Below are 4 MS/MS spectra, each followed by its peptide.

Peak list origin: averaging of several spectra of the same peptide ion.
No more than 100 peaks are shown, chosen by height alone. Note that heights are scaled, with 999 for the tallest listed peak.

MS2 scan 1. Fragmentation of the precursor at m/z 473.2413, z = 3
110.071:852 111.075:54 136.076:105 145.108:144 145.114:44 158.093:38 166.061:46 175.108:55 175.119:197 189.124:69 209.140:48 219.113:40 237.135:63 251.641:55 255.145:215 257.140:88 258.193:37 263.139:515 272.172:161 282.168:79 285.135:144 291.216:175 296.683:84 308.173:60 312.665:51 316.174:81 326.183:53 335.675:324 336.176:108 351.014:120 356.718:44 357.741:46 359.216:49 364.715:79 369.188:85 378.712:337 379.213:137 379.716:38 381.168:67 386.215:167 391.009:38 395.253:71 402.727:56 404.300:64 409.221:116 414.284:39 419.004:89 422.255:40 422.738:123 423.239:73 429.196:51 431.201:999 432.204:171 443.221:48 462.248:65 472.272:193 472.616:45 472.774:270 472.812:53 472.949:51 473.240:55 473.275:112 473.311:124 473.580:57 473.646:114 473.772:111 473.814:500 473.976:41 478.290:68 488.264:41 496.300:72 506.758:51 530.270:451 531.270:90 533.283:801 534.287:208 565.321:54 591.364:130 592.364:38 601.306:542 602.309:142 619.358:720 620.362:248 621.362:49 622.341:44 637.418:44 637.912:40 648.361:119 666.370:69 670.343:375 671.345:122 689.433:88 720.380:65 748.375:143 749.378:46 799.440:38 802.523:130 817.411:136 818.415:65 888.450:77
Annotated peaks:
- b3, 431.201
- immonium H, 110.071
- y4, 533.283
- b5, 601.306
- b4, 530.270
- y5, 670.343
- y5++, 335.675
- y2-NH3, 255.145
- y4 isotope, 534.287
- y1, 175.119
- int. FHF, 432.204
- y3, 386.215
- y2, 272.172
- tag ion, 145.108
- int. FH, 285.135
- b6, 748.375
- b5 isotope, 602.309
- y6, 817.411
- y5 isotope, 671.345
- y5++ isotope, 336.176
- b4 isotope, 531.270
- int. FH-CO, 257.140
- y3-NH3, 369.188
- b2, 316.174
- y7, 888.450
- a6, 720.380
- y6 isotope, 818.415
- precursor+++ isotope, 473.580
- precursor+++, 473.240
- immonium H isotope, 111.075
- b7++, 443.221
- b6 isotope, 749.378
- int. AF, 219.113
- y1-NH3, 158.093
Shortlist:
#1 [iTRAQ4plex]-GNDVAFHFNPR | 99%

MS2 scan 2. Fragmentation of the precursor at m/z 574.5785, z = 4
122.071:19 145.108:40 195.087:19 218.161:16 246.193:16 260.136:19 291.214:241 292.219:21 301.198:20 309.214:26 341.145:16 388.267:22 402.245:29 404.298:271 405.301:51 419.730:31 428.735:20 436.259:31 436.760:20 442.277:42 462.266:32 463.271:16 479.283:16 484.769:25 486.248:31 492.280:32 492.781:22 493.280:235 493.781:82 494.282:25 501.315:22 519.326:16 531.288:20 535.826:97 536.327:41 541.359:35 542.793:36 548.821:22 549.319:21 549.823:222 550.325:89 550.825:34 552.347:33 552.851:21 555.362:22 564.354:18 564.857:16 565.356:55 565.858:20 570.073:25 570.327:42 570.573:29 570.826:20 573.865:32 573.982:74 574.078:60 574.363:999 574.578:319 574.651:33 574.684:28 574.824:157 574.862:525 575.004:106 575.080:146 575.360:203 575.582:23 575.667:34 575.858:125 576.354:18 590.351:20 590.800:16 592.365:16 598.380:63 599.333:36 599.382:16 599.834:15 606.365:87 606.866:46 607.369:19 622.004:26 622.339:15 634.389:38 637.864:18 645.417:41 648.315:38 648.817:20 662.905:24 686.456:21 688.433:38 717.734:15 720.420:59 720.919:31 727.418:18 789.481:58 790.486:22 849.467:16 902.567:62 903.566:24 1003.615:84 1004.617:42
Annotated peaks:
- precursor++++, 574.578
- y2, 404.298
- y1, 291.214
- b6++, 493.280
- b7++, 549.823
- precursor++++ isotope, 574.824
- precursor++++ 2nd isotope, 575.080
- b7++ isotope, 550.325
- b8++, 606.365
- b6++ isotope, 493.781
- y4, 598.380
- b10++, 720.420
- y2 isotope, 405.301
- b8++ isotope, 606.866
- precursor-H2O++++ isotope, 570.327
- b3, 645.417
- tag ion, 145.108
- y9++, 599.333
- y8++, 542.793
- y3, 541.359
- b7++ 2nd isotope, 550.825
- y7++, 486.248
- y6-H2O++, 419.730
- b10++ isotope, 720.919
- b5++, 436.259
- precursor-H2O++++ 2nd isotope, 570.573
- b6++ 2nd isotope, 494.282
- b6-NH3++, 484.769
- precursor-H2O++++, 570.073
- b9++, 662.905
- y1 isotope, 292.219
- y6++, 428.735
- b5++ isotope, 436.760
- precursor-H2O++++ 3rd isotope, 570.826
- int. GH, 195.087
- b8++ 2nd isotope, 607.369
- b1, 260.136
- y5, 727.418
- y4 isotope, 599.382
- int. PEN, 341.145
- b12++, 849.467
- y9++ isotope, 599.834
Shortlist:
#1 [iTRAQ4plex]-DLK[iTRAQ4plex]PENILLDEEGHIK[iTRAQ4plex] | 99%

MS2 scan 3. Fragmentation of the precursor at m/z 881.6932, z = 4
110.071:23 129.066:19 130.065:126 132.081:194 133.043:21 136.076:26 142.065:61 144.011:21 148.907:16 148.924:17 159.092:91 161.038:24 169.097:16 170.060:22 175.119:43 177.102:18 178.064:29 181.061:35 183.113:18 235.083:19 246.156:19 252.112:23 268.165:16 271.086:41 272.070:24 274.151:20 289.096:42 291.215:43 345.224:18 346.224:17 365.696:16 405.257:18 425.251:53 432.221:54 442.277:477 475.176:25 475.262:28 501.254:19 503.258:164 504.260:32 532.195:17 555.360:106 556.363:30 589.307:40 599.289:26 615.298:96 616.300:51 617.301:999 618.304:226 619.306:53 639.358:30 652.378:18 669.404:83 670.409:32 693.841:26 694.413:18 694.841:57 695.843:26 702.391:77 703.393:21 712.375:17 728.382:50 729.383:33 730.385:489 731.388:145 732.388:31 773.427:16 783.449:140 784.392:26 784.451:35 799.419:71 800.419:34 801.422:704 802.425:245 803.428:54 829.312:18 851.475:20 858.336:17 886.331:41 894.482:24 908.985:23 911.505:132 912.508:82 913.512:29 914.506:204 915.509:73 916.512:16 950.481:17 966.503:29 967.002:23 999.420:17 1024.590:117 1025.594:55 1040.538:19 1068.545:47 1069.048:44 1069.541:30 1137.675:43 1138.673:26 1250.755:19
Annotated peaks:
- b5, 617.301
- b7, 801.422
- b6, 730.385
- y4, 442.277
- b7 isotope, 802.425
- b5 isotope, 618.304
- b8, 914.506
- b4, 503.258
- b6 isotope, 731.388
- y7, 783.449
- y8, 911.505
- y9, 1024.590
- y5, 555.360
- immonium W, 159.092
- y6, 669.404
- y8 isotope, 912.508
- a6, 702.391
- b8 isotope, 915.509
- y9 isotope, 1025.594
- b7 2nd isotope, 803.428
- b3, 432.221
- b5 2nd isotope, 619.306
- y4-NH3, 425.251
- y19++, 1068.545
- y19++ isotope, 1069.048
- y10, 1137.675
- y1, 175.119
- int. C[Carbamidomethyl]Q, 289.096
- a5, 589.307
- y7 isotope, 784.451
- y6 isotope, 670.409
- b4 isotope, 504.260
- b6 2nd isotope, 732.388
- y19++ 2nd isotope, 1069.541
- y5 isotope, 556.363
- y17++, 966.503
- y8 2nd isotope, 913.512
- a4, 475.262
- b5-H2O, 599.289
- y10 isotope, 1138.673
- b7-NH3, 784.392
- int. C[Carbamidomethyl]QW, 475.176
- y8-NH3, 894.482
- immonium H, 110.071
- y16++, 908.985
- int. NH, 252.112
- y17++ isotope, 967.002
- a6 isotope, 703.393
- immonium C(cam), 133.043
- y15++, 851.475
- b1, 274.151
- a1, 246.156
- int. GA, 129.066
- y11, 1250.755
- y3, 345.224
- y6-NH3, 652.378
- y12++, 694.413
- int. C[Carbamidomethyl]QWG, 532.195
- b6-H2O, 712.375
- int. PAV, 268.165
- int. PA, 169.097
- a7, 773.427
- b8 2nd isotope, 916.512
Shortlist:
#1 [iTRAQ4plex]-ETGANLAIC[Carbamidomethyl]QWGFDDEANHLLLQNNLPAVR | 99%

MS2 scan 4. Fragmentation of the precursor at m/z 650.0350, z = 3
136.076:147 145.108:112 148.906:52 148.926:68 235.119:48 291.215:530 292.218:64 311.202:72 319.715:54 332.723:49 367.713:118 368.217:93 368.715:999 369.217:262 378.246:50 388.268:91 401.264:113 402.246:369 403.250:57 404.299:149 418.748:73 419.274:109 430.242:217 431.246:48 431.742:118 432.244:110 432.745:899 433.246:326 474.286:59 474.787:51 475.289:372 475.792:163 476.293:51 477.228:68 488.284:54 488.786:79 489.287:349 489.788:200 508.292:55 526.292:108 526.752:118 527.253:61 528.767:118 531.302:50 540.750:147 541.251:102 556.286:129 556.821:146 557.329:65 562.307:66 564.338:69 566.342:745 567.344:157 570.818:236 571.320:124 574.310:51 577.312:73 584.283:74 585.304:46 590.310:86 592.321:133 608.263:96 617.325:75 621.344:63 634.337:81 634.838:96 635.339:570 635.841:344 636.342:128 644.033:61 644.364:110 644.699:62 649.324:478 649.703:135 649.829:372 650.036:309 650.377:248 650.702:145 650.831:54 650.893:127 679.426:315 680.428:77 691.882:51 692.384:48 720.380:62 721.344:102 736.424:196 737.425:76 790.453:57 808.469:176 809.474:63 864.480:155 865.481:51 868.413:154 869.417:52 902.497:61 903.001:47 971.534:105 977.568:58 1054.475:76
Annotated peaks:
- b4++, 368.715
- b5++, 432.745
- y3, 566.342
- b8++, 635.339
- y1, 291.215
- y2-NH3, 402.246
- b6++, 489.287
- b8++ isotope, 635.841
- b5++ isotope, 433.246
- y4, 679.426
- precursor+++, 650.036
- b4++ isotope, 369.217
- precursor+++ isotope, 650.377
- b7++, 570.818
- b6++ isotope, 489.788
- b4, 736.424
- y5, 808.469
- y3 isotope, 567.344
- b5, 864.480
- immonium Y, 136.076
- precursor+++ 2nd isotope, 650.702
- b8++ 2nd isotope, 636.342
- b7++ isotope, 571.320
- y2-H2O, 401.264
- tag ion, 145.108
- precursor-NH3+++, 644.364
- y2, 419.274
- y6, 971.534
- y4 isotope, 680.428
- b4 isotope, 737.425
- b3++, 311.202
- b7-NH3++, 562.307
- y1 isotope, 292.218
- y5 isotope, 809.474
- precursor-NH3+++ isotope, 644.699
- precursor-H2O+++, 644.033
- b6, 977.568
- y2-NH3 isotope, 403.250
- y5-H2O, 790.453
- b5 isotope, 865.481
- b9++, 691.882
- b9++ isotope, 692.384
Shortlist:
#1 [iTRAQ4plex]-GFK[iTRAQ4plex]DQIYEIFQK[iTRAQ4plex] | 99%

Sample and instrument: Species sampled: Plasmodium falciparum. Fragmentation used: HCD.